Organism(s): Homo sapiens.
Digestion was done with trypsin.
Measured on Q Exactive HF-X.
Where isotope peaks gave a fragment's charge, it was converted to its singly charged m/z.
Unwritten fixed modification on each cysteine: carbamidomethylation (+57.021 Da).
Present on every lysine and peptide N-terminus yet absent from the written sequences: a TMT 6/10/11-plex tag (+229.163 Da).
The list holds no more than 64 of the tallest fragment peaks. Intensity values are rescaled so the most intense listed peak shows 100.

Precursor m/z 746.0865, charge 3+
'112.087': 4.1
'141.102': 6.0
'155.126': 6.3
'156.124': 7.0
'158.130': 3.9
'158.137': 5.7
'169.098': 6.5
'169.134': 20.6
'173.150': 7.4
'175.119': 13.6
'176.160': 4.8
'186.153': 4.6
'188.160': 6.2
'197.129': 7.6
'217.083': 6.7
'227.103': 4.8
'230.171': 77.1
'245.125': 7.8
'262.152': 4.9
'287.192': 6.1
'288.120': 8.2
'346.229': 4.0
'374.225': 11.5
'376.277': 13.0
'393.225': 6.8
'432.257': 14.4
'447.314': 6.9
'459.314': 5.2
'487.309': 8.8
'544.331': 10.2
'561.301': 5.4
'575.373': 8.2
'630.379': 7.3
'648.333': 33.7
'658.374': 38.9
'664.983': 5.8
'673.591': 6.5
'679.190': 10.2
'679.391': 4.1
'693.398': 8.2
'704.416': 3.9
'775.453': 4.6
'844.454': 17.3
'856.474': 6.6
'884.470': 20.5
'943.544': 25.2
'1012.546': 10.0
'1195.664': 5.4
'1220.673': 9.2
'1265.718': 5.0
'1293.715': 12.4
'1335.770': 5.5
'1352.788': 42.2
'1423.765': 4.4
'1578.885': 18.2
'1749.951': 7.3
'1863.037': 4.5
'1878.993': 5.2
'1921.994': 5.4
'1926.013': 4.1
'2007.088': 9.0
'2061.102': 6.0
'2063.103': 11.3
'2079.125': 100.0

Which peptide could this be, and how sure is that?
#1 GSLGNPEPVGRPAAEQAK, probability 99%

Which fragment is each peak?
mz,ion
376.28,y1
447.31,y2
575.37,y3
704.42,y4
775.45,y5
943.54,y7
1352.79,y11
1578.89,y13
1749.95,y15
1863.04,y16
287.19,b1
374.23,b2
487.31,b3
544.33,b4
658.37,b5
884.47,b7
1293.72,b11
1335.77,y11-NH3
346.23,a2
459.31,a3
630.38,a5
856.47,a7
1265.72,a11
112.09,imm(R-NH3)
230.17,intact tag

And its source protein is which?
Centrosomal protein of 170 kDa protein B (CEP170B, Q9Y4F5), residues 1145 to 1162.

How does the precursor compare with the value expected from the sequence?
The calculated m/z is 746.0865, so the error is 0.0 ppm.

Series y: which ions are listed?
y1, y2, y3, y4, y5, y7, y11, y13, y15 and y16.

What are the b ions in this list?
b1, b2, b3, b4, b5, b7 and b11.